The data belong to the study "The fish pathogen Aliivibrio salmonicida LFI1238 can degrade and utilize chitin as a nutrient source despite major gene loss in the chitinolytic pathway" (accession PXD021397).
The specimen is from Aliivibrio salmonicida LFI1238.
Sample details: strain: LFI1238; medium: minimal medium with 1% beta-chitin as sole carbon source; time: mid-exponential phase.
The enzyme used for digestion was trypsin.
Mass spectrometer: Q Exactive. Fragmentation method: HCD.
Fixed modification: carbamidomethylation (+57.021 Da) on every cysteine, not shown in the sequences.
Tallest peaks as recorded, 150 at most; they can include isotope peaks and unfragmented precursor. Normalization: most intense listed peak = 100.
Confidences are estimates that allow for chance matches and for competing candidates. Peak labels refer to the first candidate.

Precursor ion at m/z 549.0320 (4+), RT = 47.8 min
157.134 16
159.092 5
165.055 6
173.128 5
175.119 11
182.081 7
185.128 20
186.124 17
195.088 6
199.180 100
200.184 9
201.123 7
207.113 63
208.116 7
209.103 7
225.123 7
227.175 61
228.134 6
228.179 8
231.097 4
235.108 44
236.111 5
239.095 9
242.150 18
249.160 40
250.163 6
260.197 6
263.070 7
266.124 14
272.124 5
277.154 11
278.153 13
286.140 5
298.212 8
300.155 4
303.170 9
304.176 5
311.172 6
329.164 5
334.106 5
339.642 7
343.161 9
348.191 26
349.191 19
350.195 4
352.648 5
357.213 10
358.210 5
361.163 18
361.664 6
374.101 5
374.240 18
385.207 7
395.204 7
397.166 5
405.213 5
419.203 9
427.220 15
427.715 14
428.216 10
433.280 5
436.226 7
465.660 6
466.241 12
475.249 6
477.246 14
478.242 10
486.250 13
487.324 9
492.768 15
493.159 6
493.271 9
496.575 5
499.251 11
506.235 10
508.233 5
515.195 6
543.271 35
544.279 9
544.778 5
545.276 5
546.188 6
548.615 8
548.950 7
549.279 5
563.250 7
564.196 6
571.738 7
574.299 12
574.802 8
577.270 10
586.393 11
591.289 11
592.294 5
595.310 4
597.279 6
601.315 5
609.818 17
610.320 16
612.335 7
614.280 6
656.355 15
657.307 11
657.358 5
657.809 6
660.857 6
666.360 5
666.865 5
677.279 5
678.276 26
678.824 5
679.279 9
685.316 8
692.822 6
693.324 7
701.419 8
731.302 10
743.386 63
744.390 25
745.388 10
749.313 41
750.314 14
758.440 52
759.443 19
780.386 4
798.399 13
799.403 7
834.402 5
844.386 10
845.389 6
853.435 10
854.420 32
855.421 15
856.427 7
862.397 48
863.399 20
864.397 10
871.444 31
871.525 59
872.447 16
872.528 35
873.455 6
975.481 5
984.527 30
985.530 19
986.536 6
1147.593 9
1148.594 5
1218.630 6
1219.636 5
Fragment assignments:
278.153	y2 +MK
486.250	y4 +HA
543.271	y5 +G
656.355	y6 +L
743.386	y7 +S
871.444	y8 +Q
436.226	y8++
984.527	y9 +L
492.768	y9++
1147.593	y10 +Y
574.299	y10++
1218.630	y11 +A
609.818	y11++
666.360	y12++ +I
186.124	b2 +GK
563.250	b5 +TEM(+15.99)
678.276	b6 +D
339.642	b6++
749.313	b7 +A
862.397	b8 +L
975.481	b9 +I
853.435	y8-H2O
427.220	y8-H2O++
427.715	y8-NH3++
499.251	b5-CH4SO
614.280	b6-CH4SO
685.316	b7-CH4SO
731.302	b7-H2O
798.399	b8-CH4SO
844.386	b8-H2O
834.402	a8
266.124	internal GHA
298.212	internal ALI
300.155	internal DAL
334.106	internal M(+15.99)DA
348.191	internal IAY
395.204	internal SLGH
397.166	internal GHAM
405.213	internal YLQ
493.159	internal TEM(+15.99)D
428.216	y8-NH3++ iso1
493.271	y9++ iso1
544.279	y5 iso1
574.802	y10++ iso1
610.320	y11++ iso1
657.358	y6 iso1
666.865	y12++ iso1
679.279	b6 iso1
744.390	y7 iso1
745.388	y7 iso2
750.314	b7 iso1
799.403	b8-CH4SO iso1
845.389	b8-H2O iso1
863.399	b8 iso1
864.397	b8 iso2
872.447	y8 iso1
873.455	y8 iso2
985.530	y9 iso1
986.536	y9 iso2
1148.594	y10 iso1
1219.636	y11 iso1
Potential peptides:
1. GKTEM(+15.99)DALIAYLQSLGHAMK [99%]
Mods: oxidation on M5 | Elemental formula: C95H157N25O30S2 | Precursor error: +0.9 ppm | Matched intensity: 42% | Bond coverage: 14 of 19 | Source protein: Mono-heme cytochrome c (fixO, B6ELT1) | Location: 184-203 | Taxon: Aliivibrio salmonicida | Neutral mass: 2192.099 Da | Order not fixed by the main ion series: G1-K2, T3-M5, H17-A18, M19-K20
Likely co-fragmented peptide: LLIGDVINIK [z=2] - b2 227.175, y2 260.197, y3 374.240, y4 487.324, y5 586.393, y6 701.419, y7 758.440, y8 871.525